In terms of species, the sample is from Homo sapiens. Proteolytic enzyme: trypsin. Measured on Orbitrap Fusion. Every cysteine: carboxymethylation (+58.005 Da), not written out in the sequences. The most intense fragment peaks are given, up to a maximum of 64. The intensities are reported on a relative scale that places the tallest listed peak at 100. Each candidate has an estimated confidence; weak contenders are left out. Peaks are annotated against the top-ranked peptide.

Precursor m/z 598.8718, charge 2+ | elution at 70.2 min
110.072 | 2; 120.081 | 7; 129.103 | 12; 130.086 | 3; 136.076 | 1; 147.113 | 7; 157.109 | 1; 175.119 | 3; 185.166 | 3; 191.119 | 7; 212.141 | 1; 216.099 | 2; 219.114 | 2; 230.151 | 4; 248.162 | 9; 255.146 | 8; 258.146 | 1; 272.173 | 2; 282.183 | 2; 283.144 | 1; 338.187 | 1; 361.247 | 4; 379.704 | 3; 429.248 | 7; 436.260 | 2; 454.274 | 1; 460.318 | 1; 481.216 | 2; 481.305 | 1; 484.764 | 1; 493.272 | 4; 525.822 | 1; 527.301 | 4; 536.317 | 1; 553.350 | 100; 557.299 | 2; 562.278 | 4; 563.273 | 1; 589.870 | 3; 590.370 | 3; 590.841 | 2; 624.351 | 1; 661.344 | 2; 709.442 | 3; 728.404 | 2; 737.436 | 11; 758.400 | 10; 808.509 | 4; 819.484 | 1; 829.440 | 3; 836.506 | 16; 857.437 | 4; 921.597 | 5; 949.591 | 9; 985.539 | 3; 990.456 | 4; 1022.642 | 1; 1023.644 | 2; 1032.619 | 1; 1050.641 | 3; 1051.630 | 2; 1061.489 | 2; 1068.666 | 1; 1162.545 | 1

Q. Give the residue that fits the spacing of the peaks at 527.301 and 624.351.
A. The interval measures 97.050 and matches proline (P), residue mass 97.053.

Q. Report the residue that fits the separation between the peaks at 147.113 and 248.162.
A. They sit 101.049 apart, and that matches threonine (T) (residue mass 101.048).

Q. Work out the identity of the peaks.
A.
y1 147.113
y2 248.162
y3 361.247
y4 460.318
b4 527.301
b5 624.351
b6 737.436
b7 836.506
b8 949.591
b9 1050.641
b9++ 525.822
y1-H2O 129.103
y1-NH3 130.086
y2-H2O 230.151
y9-H2O 1022.642
b7-NH3 819.484
b9-H2O 1032.619
a6 709.442
a7 808.509
a8 921.597
parent-H2O++ 589.870
parent-NH3++ 590.370
y9-H2O isotope 1023.644

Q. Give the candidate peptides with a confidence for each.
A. RLQEPIVLTK (confidence 0.99)